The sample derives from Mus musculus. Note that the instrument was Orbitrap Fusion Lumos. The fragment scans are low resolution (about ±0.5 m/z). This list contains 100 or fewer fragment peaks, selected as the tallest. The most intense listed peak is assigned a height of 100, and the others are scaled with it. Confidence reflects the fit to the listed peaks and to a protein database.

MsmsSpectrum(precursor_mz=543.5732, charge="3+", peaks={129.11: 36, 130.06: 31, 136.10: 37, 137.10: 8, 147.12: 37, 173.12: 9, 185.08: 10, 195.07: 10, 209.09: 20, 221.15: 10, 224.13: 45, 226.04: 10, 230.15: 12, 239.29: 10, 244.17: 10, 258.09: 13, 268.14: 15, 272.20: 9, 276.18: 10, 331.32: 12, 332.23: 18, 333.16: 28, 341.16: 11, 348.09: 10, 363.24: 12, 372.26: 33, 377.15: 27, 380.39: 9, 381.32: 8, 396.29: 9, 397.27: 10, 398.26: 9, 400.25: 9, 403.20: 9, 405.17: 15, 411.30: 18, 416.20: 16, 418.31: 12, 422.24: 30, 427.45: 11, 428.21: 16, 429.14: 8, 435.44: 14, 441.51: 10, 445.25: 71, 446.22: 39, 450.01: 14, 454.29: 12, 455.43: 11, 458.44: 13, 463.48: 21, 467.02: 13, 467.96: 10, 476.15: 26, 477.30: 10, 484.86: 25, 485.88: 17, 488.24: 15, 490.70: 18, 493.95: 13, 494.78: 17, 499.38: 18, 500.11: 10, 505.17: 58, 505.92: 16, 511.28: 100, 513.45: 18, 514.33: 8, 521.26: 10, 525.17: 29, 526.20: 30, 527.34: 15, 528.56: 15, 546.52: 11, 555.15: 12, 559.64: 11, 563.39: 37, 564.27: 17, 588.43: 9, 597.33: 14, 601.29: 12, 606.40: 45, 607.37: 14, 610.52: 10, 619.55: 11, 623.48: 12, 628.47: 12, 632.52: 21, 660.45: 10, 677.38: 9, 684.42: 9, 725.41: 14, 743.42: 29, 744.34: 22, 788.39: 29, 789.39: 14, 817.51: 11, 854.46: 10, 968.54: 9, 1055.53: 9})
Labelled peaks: 511.28 p-H3PO4^3+; 505.17 y4; 606.40 y5; 147.12 y1; 129.11 y1-H2O; 372.26 y6^2+; 743.42 y6; 377.15 y3; 484.86 y8^2+; 268.14 b3-H2O; 405.17 b4-H2O; 607.37 y5 M+1; 258.09 a3 or y2-H2O; 628.47 b12-H3PO4^2+; 185.08 b2; 276.18 y2; 968.54 y8; 677.38 b12^2+
Possible sequences:
* SPTHAS(ph)PQHTQTEK, probability 0.55
* S(ph)PTHASPQHTQTEK, probability 0.25
* SPT(ph)HASPQHTQTEK, probability 0.15
Same sequence; the site is what is uncertain.
Protein match: Bridge-like lipid transfer protein family member 3B (Bltp3b, A2RSJ4); Residues: 418-431